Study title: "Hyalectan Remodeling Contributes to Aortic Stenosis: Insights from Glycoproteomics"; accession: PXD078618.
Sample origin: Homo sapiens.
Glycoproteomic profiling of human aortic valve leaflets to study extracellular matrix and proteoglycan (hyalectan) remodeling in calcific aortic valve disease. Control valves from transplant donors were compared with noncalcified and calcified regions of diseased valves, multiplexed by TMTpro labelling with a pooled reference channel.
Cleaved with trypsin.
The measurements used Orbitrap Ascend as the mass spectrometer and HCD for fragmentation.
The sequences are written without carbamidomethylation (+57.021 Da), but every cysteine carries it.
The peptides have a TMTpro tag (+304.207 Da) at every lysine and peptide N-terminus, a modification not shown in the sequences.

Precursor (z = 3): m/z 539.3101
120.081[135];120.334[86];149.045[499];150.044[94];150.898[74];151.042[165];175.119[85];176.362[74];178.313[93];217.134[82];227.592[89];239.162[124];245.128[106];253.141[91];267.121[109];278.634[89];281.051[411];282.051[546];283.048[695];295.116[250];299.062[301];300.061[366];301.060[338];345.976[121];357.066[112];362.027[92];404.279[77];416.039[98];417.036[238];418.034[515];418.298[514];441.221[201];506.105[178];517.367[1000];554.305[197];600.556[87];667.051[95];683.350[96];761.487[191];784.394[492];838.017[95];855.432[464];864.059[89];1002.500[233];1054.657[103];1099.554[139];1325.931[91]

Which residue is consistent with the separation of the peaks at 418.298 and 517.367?
Gap 99.069: valine (V), residue mass 99.068.

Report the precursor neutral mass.
From (m/z − 1.00728) × 3 we get 1614.908 Da.

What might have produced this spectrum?
LVPFATELHER
ID confidence: near certain
Also possible: none in contention

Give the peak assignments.
175.119 is y1; 441.221 is y3; 554.305 is y4; 683.350 is y5; 784.394 is y6; 855.432 is y7; 1002.500 is y8; 1099.554 is y9; 418.298 is b1; 517.367 is b2; 761.487 is b4; 120.081 is immonium F

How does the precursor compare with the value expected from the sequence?
Computed m/z 539.3091, giving +1.9 ppm error.

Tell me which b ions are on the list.
b1, b2 and b4.

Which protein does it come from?
Apolipoprotein A-IV (APOA4, P06727), residues 80 to 90.